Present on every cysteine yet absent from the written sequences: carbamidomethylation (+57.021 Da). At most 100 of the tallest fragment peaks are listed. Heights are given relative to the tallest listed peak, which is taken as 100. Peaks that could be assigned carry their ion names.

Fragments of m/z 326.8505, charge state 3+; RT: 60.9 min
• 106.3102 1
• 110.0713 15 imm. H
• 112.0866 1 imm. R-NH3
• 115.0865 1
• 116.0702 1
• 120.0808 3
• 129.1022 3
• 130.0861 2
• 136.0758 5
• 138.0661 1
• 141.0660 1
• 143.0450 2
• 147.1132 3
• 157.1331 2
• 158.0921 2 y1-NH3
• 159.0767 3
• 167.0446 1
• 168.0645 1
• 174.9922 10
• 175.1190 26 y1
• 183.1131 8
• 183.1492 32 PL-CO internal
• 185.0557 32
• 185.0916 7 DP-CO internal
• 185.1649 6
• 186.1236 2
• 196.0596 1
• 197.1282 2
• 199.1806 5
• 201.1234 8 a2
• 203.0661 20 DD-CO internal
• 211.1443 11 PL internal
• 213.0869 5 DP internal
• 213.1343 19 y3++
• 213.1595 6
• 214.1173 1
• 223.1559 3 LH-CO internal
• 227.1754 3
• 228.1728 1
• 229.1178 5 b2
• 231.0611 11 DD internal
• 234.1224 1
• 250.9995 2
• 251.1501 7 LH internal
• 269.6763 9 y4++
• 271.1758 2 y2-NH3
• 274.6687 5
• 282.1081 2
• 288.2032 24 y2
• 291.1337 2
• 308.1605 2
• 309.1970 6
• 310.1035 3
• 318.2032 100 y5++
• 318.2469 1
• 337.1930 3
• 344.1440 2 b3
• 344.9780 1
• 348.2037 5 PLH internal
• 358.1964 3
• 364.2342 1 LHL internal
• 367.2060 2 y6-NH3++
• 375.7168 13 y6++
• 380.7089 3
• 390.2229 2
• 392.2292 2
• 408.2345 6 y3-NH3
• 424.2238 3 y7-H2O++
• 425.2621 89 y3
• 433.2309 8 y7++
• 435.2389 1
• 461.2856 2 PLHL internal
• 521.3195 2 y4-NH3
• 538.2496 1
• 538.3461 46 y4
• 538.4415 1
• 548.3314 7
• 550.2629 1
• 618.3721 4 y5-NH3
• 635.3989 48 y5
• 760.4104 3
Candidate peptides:
#1 LDDPLHLR	very strong, 99%
PTMs: none
Chemical formula: C43H71N13O13
Monoisotopic mass: 977.5294 Da
Precursor neutral mass: 977.530 Da
Residues the ladder does not order: none

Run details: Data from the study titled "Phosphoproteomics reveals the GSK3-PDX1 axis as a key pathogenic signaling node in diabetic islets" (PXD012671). Organisms in this study: Homo sapiens and Mus musculus. The study maps proteome and phosphoproteome remodeling in pancreatic islets of obese diabetic mice versus controls and in human islets chronically exposed to high glucose, to identify signaling nodes such as GSK3-PDX1 that control insulin secretion. Only one human islet run is present here. Enzyme: trypsin. Acquisition: HCD on Q Exactive.